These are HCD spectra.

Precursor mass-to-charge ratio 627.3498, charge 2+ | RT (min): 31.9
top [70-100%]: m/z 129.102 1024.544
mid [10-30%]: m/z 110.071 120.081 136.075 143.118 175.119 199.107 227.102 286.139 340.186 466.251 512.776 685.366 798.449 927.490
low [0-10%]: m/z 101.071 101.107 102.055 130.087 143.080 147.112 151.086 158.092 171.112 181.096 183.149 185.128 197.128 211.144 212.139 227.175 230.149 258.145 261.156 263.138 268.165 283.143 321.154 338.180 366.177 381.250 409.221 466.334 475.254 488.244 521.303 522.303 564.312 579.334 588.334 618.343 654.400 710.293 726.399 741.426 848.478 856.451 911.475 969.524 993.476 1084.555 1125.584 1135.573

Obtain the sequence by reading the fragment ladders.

Since the precursor at m/z 627.3498 has charge 2+, its neutral mass is 1252.685 Da.

The y series is read from the C-terminus and starts from water plus a proton (19.018):
y1 175.119: +156.101 = R
y2 338.180: +163.061 = Y
y3 409.221: +71.041 = A
y4 522.303: +113.082 = L/I
y5 685.366: +163.063 = Y
y6 798.449: +113.083 = L/I
y7 927.490: +129.041 = E
y8 1024.544: +97.054 = P
y9 1125.584: +101.040 = T
MH+ exceeds the last y ion by 128.11, corresponding to K

The assignment is KTPEIYLAYR, and calculation gives its mass as 1252.682 Da. The masses do not tell L from I, so that choice is not read from the ladders.

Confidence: near certain
Identified fragments: 101.107: a_1; 102.055: immonium E; 136.075: immonium Y; 158.092: y_1-NH3; 171.112: int. TP-CO; 175.119: y_1; 181.096: int. TP-H2O; 185.128: int. LA; 199.107: int. TP; 212.139: b_2-H2O; 227.102: int. PE; 230.149: b_2; 321.154: y_2-NH3; 338.180: y_2; 340.186: int. PEI; 409.221: y_3; 512.776: y_8(2+); 522.303: y_4; 618.343: parent-H2O(2+); 685.366: y_5; 798.449: y_6; 927.490: y_7; 1024.544: y_8; 1125.584: y_9